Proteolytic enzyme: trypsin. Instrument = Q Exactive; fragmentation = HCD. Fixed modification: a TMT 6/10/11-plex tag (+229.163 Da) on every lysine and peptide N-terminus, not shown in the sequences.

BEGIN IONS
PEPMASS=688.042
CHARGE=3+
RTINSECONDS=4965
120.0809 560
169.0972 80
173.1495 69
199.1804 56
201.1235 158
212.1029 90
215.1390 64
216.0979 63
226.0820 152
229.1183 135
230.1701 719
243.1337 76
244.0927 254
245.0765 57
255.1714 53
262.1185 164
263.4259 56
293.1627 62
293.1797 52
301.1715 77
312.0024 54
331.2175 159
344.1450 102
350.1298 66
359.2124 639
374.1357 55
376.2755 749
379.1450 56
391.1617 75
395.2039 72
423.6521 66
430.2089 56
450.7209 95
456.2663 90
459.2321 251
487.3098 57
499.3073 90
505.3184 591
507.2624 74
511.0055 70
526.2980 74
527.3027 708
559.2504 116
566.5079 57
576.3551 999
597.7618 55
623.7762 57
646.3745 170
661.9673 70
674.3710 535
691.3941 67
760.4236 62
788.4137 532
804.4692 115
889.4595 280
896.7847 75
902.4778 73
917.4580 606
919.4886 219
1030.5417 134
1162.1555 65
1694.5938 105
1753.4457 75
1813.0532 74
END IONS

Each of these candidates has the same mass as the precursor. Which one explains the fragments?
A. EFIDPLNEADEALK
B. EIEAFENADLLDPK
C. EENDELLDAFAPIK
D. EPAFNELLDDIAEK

Best fit: D
Ion types: b and y; matched: 3 for A, 2 for B, 2 for C and 12 for D.

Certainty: confident
Peak annotations:
376.2755,y(1)+
505.3184,y(2)+
576.3551,y(3)+
804.4692,y(5)+
919.4886,y(6)+
359.2124,b(1)+
456.2663,b(2)+
527.3027,b(3)+
674.3710,b(4)+
788.4137,b(5)+
917.4580,b(6)+
1030.5417,b(7)+
487.3098,y(2)-H2O+
331.2175,a(1)+
499.3073,a(3)+
646.3745,a(4)+
760.4236,a(5)+
889.4595,a(6)+
169.0972,int(PA)
201.1235,int(LD-CO)
215.1390,int(EL-CO)
216.0979,int(NE-CO)
226.0820,int(NE-H2O)
229.1183,int(LD)
243.1337,int(EL)
244.0927,int(NE)
262.1185,int(FN)
344.1450,int(LDD)
391.1617,int(FNE)
430.2089,int(PAFN)
559.2504,int(PAFNE)
120.0809,immonium F
230.1701,whole tag